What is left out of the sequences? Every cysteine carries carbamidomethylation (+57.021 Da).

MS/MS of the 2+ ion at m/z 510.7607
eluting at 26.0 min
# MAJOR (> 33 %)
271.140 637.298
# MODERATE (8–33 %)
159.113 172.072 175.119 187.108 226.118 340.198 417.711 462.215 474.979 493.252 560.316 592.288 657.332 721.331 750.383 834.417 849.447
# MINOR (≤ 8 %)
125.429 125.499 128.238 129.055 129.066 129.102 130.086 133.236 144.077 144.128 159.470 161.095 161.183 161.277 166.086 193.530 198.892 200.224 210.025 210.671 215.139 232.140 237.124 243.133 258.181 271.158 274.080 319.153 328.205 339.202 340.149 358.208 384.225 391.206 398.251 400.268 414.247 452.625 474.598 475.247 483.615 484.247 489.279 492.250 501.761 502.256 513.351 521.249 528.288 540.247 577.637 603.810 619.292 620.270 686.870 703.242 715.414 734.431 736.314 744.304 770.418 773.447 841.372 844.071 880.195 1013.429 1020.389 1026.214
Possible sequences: {"SVIEAM[Oxidation]AAGR": "99%"}
Modified residues: oxidation on M6
Calculated monoisotopic mass: 1019.5070 Da
Explained intensity: 24%
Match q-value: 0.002
From protein: Pyridine nucleotide-disulphide oxidoreductase family protein (cbdbA143, A0A916KLI9)
Taxon: Dehalococcoides mccartyi
Precursor neutral mass: 1019.507 Da
Interpreted peaks: 175.12 (y1); 232.14 (y2); 521.25 (y5); 592.29 (y6); 721.33 (y7); 834.42 (y8); 417.71 (y8++); 187.11 (b2); 528.29 (y6-CH4SO); 657.33 (y7-CH4SO); 770.42 (y8-CH4SO); 159.11 (a2); 501.76 (prec-H2O++)

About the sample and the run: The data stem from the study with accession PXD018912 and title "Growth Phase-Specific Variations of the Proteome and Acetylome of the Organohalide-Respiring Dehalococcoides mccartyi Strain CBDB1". Sampled organism(s): Dehalococcoides mccartyi CBDB1. The study examines how the proteome and the lysine acetylome of the organohalide-respiring bacterium Dehalococcoides mccartyi strain CBDB1 change across growth phases when it grows on 1,2,3-trichlorobenzene. Triplicate cultures were harvested in exponential and stationary phase. A second experiment also covered the inoculum and a control culture without electron acceptor, alongside transcript quantification of reductive dehalogenase genes. Conditions of this sample: strain: CBDB1; material: cells; medium: carbonate-buffered synthetic medium with acetate, hydrogen and 1,2,3-trichlorobenzene. Protein cleavage by trypsin.